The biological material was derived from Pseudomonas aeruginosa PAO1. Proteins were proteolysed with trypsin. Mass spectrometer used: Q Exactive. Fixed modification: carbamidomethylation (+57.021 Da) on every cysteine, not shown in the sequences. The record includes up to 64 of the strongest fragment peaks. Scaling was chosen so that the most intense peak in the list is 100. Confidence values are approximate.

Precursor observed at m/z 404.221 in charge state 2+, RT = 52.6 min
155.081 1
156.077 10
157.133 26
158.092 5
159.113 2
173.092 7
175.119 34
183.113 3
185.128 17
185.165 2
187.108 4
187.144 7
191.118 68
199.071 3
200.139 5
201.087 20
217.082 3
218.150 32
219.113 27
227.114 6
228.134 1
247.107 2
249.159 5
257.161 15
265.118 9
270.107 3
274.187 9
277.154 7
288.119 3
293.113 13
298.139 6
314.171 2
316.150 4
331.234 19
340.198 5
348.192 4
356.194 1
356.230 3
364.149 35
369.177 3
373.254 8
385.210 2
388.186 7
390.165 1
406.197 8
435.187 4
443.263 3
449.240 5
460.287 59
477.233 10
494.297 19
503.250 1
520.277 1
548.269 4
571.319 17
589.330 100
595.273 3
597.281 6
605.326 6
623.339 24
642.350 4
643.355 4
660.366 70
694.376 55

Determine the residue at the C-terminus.
R, arginine.

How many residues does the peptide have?
It contains 7 residues.

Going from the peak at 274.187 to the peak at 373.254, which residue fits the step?
Gap of 99.067 observed, consistent with residue mass 99.068 for valine (V).

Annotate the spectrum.
  175.119 y1 +R
  274.187 y2 +V
  373.254 y3 +V
  460.287 y4 +S
  589.330 y5 +E
  660.366 y6 +A
  219.113 b2 +FA
  435.187 b4 +ES
  158.092 y1-NH3
  257.161 y2-NH3
  356.230 y3-NH3
  443.263 y4-NH3
  571.319 y5-H2O
  642.350 y6-H2O
  191.118 a2
  159.113 int. SV-CO
  173.092 int. AE-CO
  187.108 int. SV
  199.071 int. ES-H2O
  201.087 int. AE
  217.082 int. ES
  270.107 int. AES-H2O
  288.119 int. AES
  298.139 int. ESV-H2O
  316.150 int. ESV

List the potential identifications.
FAESVVR
ID confidence: firm, 99%
Probable co-eluting peptide: IAEYLAK, 2+, precursor 404.23. Ions: b2 185.128, y2 218.150, b3 314.171, y3 331.234, b4 477.233, y4 494.297, y5 623.339, y6 694.376